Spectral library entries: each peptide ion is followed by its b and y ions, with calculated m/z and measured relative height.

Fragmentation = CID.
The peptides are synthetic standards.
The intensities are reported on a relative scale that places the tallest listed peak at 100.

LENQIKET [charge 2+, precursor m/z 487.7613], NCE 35
243.134 [59] = b2
249.108 [16] = y2
357.177 [11] = b3
363.711 [1] = b6^2
366.698 [9] = y6^2
377.203 [53] = y3
428.232 [51] = b7^2
431.219 [6] = y7^2
598.320 [58] = b5
618.346 [12] = y5
726.414 [23] = b6
732.389 [100] = y6
855.457 [50] = b7
861.431 [7] = y7

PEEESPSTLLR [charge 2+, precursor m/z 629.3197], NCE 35
227.103 [26] = b2
288.203 [5] = y2
343.713 [2] = y6^2
356.145 [24] = b3
401.287 [4] = y3
485.188 [31] = b4
502.335 [4] = y4
572.220 [30] = b5
580.793 [2] = y10^2
589.367 [6] = y5
669.273 [2] = b6
686.420 [97] = y6
756.305 [1] = b7
773.452 [67] = y7
902.494 [44] = y8
970.436 [3] = b9
1031.537 [100] = y9
1083.520 [5] = b10
1160.579 [15] = y10

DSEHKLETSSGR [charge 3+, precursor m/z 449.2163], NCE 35
175.119 [12] = y1
203.066 [9] = b2
232.140 [3] = y2
319.172 [19] = y3
332.109 [3] = b3
355.677 [9] = b6^2
406.204 [41] = y4
420.198 [31] = b7^2
439.241 [37] = y8^2
469.168 [6] = b4
470.722 [12] = b8^2
507.252 [100] = y5
514.238 [6] = b9^2
557.754 [6] = b10^2
572.291 [34] = y10^2
597.263 [9] = b5
615.807 [9] = y11^2
636.295 [16] = y6
710.347 [3] = b6
749.379 [6] = y7
839.389 [3] = b7

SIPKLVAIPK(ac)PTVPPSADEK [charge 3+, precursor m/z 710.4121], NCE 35
372.182 [3] = y7^2
520.767 [30] = y10^2
539.355 [1] = b5
545.355 [28] = b10^2
593.882 [3] = b11^2
605.819 [1] = y11^2
638.424 [8] = b6
644.405 [14] = b12^2
646.304 [6] = y6
654.346 [100] = y12^2
693.940 [25] = b13^2
743.357 [36] = y7
746.406 [3] = y14^2
822.545 [78] = b8
842.425 [3] = y8
919.598 [1] = b9
927.540 [2] = b18^2
943.473 [3] = y9
965.056 [10] = y18^2
992.062 [2] = b19^2
1040.526 [32] = y10
1089.703 [16] = b10
1307.684 [1] = y12
1386.872 [1] = b13